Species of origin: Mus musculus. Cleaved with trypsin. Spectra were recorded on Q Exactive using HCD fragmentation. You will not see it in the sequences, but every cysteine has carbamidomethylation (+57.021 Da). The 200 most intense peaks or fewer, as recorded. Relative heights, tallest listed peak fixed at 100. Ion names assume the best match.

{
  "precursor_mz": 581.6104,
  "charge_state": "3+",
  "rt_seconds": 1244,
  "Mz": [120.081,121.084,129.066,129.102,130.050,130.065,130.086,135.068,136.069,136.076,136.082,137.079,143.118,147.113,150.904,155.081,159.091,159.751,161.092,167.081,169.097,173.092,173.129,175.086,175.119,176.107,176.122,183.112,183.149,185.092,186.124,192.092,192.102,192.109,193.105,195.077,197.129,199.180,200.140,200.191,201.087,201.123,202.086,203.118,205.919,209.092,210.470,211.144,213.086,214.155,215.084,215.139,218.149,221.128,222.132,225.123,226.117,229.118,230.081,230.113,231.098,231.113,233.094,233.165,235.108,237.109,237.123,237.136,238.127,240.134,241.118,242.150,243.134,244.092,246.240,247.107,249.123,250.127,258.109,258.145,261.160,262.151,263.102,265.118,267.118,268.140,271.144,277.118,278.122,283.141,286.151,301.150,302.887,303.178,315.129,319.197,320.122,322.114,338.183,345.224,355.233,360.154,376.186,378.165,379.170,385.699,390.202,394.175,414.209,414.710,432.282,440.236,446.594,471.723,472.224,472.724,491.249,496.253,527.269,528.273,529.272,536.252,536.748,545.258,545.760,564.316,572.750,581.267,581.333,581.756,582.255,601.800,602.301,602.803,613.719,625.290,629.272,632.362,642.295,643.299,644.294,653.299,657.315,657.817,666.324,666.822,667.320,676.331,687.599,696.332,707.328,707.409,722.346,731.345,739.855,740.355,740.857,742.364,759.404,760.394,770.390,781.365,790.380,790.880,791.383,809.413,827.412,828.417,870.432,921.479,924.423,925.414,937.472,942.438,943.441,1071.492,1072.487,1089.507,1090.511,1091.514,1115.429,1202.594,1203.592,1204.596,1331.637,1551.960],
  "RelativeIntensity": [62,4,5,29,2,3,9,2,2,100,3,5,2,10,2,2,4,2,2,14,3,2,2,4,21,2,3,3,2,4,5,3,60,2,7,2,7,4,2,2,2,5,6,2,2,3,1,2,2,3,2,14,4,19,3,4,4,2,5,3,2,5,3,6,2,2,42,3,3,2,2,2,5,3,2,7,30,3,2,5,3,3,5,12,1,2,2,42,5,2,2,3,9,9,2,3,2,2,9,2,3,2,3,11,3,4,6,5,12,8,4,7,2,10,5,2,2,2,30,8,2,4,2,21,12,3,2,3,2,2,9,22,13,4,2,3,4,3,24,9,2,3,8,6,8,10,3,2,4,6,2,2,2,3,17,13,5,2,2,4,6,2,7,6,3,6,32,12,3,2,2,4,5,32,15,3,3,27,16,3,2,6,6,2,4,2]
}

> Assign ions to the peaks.
m/z 175.119: y1 +R
m/z 303.178: y2 +Q
m/z 440.236: y3 +H
m/z 527.269: y4 +S
m/z 642.295: y5 +D
m/z 770.390: y6 +K
m/z 385.699: y6++
m/z 827.412: y7 +G
m/z 414.209: y7++
m/z 942.438: y8 +D
m/z 471.723: y8++
m/z 1089.507: y9 +F
m/z 545.258: y9++
m/z 1202.594: y10 +I
m/z 601.800: y10++
m/z 1331.637: y11 +E
m/z 666.324: y11++
m/z 739.855: y12++ +F
m/z 790.380: y13++ +T
m/z 265.118: b2 +YT
m/z 286.151: y2-NH3
m/z 924.423: y8-H2O
m/z 925.414: y8-NH3
m/z 1071.492: y9-H2O
m/z 536.252: y9-H2O++
m/z 657.315: y11-H2O++
m/z 731.345: y12-NH3++
m/z 247.107: b2-H2O
m/z 394.175: b3-H2O
m/z 237.123: a2
m/z 186.124: internal-GK
m/z 215.139: internal-EI-CO
m/z 221.128: internal-TF-CO
m/z 225.123: internal-EI-H2O
m/z 231.113: internal-TF-H2O
m/z 233.165: internal-IF-CO
m/z 235.108: internal-FD-CO
m/z 243.134: internal-EI
m/z 249.123: internal-TF
m/z 261.160: internal-IF
m/z 263.102: internal-FD
m/z 277.118: internal-FE
m/z 301.150: internal-DGK
m/z 320.122: internal-FDG
m/z 360.154: internal-TFE-H2O
m/z 376.186: internal-IFD
m/z 378.165: internal-TFE
m/z 390.202: internal-FEI
m/z 491.249: internal-TFEI
m/z 120.081: imm F
m/z 136.076: imm Y
m/z 121.084: imm F 13C
m/z 137.079: imm Y 13C
m/z 176.122: y1 13C
m/z 222.132: internal-TF-CO 13C
m/z 238.127: a2 13C
m/z 250.127: internal-TF 13C
m/z 278.122: internal-FE 13C
m/z 379.170: internal-TFE 13C
m/z 414.710: y7++ 13C
m/z 472.224: y8++ 13C
m/z 472.724: y8++ 13C2
m/z 528.273: y4 13C
m/z 529.272: y4 13C2
m/z 545.760: y9++ 13C
m/z 602.301: y10++ 13C
m/z 602.803: y10++ 13C2
m/z 643.299: y5 13C
m/z 657.817: y11-H2O++ 13C
m/z 666.822: y11++ 13C
m/z 667.320: y11++ 13C2
m/z 740.355: y12++ 13C
m/z 740.857: y12++ 13C2
m/z 790.880: y13++ 13C
m/z 791.383: y13++ 13C2
m/z 828.417: y7 13C
m/z 943.441: y8 13C
m/z 1072.487: y9-H2O 13C
m/z 1090.511: y9 13C
m/z 1091.514: y9 13C2
m/z 1203.592: y10 13C
m/z 1204.596: y10 13C2

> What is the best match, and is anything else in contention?
* YTFEIFDGKDSHQR | confident

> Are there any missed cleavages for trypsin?
1 found, after K9.